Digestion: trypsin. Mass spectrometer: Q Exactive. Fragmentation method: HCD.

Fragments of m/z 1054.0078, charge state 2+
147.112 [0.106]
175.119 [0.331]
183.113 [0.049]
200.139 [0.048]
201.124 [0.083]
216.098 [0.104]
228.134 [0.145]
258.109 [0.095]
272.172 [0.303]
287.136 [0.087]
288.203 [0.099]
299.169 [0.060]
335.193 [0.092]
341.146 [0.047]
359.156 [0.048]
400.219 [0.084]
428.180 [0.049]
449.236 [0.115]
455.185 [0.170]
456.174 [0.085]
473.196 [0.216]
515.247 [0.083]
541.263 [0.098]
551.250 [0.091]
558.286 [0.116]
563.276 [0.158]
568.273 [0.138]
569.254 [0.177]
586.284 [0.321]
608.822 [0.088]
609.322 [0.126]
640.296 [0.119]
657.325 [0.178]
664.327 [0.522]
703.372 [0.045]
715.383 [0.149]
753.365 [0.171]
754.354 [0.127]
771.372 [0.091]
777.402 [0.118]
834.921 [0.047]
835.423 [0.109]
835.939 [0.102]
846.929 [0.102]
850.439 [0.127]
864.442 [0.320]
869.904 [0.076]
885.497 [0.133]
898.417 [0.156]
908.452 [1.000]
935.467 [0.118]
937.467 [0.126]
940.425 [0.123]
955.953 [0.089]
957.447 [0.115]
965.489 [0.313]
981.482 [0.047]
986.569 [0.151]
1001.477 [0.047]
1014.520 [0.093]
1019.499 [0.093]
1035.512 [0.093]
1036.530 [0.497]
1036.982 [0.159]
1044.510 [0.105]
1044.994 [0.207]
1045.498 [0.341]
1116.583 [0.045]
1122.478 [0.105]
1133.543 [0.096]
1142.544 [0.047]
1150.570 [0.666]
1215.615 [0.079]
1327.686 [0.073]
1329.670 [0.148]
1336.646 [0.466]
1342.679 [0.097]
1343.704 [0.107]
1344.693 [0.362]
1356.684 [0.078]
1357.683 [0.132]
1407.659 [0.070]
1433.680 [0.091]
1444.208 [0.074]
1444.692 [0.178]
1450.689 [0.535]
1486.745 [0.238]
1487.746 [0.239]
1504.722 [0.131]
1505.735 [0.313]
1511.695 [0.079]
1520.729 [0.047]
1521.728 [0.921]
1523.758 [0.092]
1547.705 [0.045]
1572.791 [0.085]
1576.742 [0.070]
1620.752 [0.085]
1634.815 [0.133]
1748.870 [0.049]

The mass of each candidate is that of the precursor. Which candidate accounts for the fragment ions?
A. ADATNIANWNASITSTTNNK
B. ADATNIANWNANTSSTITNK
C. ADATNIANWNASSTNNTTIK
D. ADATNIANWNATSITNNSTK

Choice D (ADATNIANWNATSITNNSTK). Matched ions (b and y): 18 for A, 17 for B, 17 for C and 22 for D.

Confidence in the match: almost certain
Labelled peaks:
y(1): 147.112
int(SI-H2O): 183.113
int(NI-CO): 200.139
int(SI): 201.124
int(TN): 216.098
int(NI): 228.134
b(3): 258.109
int(ATN): 287.136
int(NIA): 299.169
y(3): 335.193
b(4)-H2O: 341.146
b(4): 359.156
int(ATNI): 400.219
y(4): 449.236
b(5)-H2O: 455.185
b(5)-NH3: 456.174
b(5): 473.196
a(6): 558.286
y(5): 563.276
b(6)-H2O: 568.273
b(6)-NH3: 569.254
b(6): 586.284
b(7)-NH3: 640.296
b(7): 657.325
y(6): 664.327
b(8): 771.372
y(7): 777.402
y(8): 864.442
b(9)-NH3: 940.425
b(9): 957.447
y(9): 965.489
y(10)-NH3: 1019.499
y(10): 1036.530
p-H2O 2+: 1044.994
p-NH3 2+: 1045.498
y(11)-NH3: 1133.543
y(11): 1150.570
y(12): 1336.646
y(13)-NH3: 1433.680
y(13): 1450.689
y(14)-NH3: 1504.722
y(14): 1521.728
y(15): 1634.815
y(16): 1748.870